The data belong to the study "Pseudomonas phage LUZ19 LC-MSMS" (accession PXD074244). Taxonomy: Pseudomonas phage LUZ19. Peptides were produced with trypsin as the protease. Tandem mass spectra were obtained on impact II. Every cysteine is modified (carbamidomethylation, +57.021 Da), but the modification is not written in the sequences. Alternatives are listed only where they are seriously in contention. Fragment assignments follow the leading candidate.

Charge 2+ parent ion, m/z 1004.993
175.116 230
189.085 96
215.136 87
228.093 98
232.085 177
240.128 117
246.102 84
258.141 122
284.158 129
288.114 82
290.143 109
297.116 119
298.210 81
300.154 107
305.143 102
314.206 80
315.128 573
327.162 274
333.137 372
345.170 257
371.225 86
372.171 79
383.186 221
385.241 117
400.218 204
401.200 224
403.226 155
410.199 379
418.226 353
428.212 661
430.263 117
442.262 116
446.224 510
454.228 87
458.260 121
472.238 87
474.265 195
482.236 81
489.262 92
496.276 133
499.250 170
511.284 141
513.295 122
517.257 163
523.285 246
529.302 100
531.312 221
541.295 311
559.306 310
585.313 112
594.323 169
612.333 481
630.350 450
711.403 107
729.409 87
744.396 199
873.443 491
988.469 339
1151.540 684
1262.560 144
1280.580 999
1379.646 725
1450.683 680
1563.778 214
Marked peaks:
y1: 175.116
y2: 290.143
y3: 403.226
y4: 474.265
y7: 744.396
y8: 873.443
y9: 988.469
y10: 1151.540
y11: 1280.580
y13: 1450.683
y14: 1563.778
b2: 189.085
b4: 333.137
b5: 446.224
b6: 559.306
b7: 630.350
b8: 729.409
b13: 1379.646
y11-H2O: 1262.560
b3-H2O: 228.093
b4-H2O: 315.128
b5-H2O: 428.212
b6-H2O: 541.295
b7-H2O: 612.333
b8-H2O: 711.403
a4: 305.143
a5: 418.226
a6: 531.312
internal LLA: 298.210
internal AVE: 300.154
internal SLL: 314.206
internal GSLL: 371.225
internal SLLA: 385.241
Leading candidate: TSGSLLAVEYDENGVALDR
Match confidence: firm, 99%
Competing matches: none
Molecular formula: C85H137N23O33
Calculated monoisotopic mass: 2007.9749 Da
Cleavages seen: 15 of 18
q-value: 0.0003
Source protein: Internal virion protein (gp36, A9J7C3)
Protein positions: 670-688
Residues the ladder does not order: T1-S2, G3-S4, G14-V15